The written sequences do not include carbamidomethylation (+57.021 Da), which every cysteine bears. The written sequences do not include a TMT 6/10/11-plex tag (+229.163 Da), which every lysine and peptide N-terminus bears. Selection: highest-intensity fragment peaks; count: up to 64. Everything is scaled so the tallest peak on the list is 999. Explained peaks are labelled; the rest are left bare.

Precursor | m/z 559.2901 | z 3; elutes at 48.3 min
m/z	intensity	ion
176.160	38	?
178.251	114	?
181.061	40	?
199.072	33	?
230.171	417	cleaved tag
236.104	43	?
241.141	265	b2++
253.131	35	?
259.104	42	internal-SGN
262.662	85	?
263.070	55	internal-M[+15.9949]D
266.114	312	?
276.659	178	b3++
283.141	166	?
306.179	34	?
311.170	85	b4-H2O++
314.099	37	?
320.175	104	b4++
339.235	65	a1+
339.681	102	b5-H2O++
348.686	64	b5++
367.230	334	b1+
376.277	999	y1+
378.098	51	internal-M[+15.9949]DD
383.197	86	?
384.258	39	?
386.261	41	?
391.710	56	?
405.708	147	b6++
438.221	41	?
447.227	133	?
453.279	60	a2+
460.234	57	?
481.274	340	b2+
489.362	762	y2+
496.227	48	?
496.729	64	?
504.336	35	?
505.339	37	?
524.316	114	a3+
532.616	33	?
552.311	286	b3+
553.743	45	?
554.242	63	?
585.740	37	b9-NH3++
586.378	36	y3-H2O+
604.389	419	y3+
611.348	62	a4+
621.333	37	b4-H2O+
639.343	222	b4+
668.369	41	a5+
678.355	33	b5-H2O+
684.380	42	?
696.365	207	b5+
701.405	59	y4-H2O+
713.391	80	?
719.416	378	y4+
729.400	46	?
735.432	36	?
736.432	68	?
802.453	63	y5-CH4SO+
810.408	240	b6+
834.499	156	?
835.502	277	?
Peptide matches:
1) HNASGNM[+15.9949]DDLK, very strong
Mass error: +5.0 ppm; Bonds covered: 10 of 10

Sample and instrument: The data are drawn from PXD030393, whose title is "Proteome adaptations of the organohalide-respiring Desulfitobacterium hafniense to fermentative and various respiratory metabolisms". The sample comes from Desulfitobacterium hafniense DCB-2. Conditions of this sample: strain: DCB-2; material: cells; extract: OFF-Gel peptide fraction; fraction: 03. Cleavage enzyme: trypsin. The instrument in this experiment was Orbitrap Fusion Lumos; ions were fragmented by HCD.